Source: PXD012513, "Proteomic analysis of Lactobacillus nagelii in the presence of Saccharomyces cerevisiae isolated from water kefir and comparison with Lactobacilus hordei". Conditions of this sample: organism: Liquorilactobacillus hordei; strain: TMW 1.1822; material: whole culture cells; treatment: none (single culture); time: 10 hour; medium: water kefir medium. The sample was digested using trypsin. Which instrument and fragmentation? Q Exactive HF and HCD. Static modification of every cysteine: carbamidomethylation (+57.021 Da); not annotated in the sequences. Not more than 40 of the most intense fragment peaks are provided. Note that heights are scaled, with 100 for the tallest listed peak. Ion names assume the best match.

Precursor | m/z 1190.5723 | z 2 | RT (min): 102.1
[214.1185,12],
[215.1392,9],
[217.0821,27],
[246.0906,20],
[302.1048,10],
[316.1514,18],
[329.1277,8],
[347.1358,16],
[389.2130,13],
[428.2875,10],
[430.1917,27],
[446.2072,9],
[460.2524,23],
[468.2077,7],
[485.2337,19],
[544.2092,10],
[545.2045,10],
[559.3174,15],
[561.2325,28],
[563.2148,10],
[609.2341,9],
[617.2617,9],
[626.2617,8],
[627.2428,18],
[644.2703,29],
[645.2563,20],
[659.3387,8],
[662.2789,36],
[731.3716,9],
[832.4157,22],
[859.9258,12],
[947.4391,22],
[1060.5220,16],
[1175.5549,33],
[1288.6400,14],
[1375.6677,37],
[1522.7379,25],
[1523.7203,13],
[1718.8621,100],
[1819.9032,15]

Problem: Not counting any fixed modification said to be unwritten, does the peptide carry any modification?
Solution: No, nothing to report.

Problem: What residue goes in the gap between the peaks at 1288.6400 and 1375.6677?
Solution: The gap equals 87.0277 and corresponds to serine (S), which has a residue mass of 87.0320.

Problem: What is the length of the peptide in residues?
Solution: Number of residues: 22.

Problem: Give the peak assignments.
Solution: 214.1185: internal-VN; 217.0821: b2; 246.0906: internal-NM; 316.1514: b3; 329.1277: internal-NMT-H2O; 347.1358: internal-NMT; 389.2130: y3; 430.1917: b4; 446.2072: internal-VNMT; 460.2524: y4; 544.2092: b5-NH3; 559.3174: y5; 561.2325: b5; 644.2703: b6-H2O; 645.2563: b6-NH3; 659.3387: internal-PVFSID; 662.2789: b6; 731.3716: y7; 832.4157: y8; 859.9258: y16(2+); 947.4391: y9; 1060.5220: y10; 1175.5549: y11; 1288.6400: y12; 1375.6677: y13; 1522.7379: y14; 1718.8621: y16; 1819.9032: y17

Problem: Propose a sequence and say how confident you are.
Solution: SEVNMTPVFSIDLDTGDVANQK (confident, 99%)

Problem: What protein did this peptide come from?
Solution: Aminopeptidase (BSQ49_02740, A0A3S6QNL7, Liquorilactobacillus hordei), residues 44 to 65.

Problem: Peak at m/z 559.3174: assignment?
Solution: Assignment for m/z 559.3174: y5, i.e. the last 5 residues (VANQK), charge 1+.

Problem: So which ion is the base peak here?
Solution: The m/z 1718.8621 peak is y16, meaning the last 16 residues (PVFSIDLDTGDVANQK), charge 1+.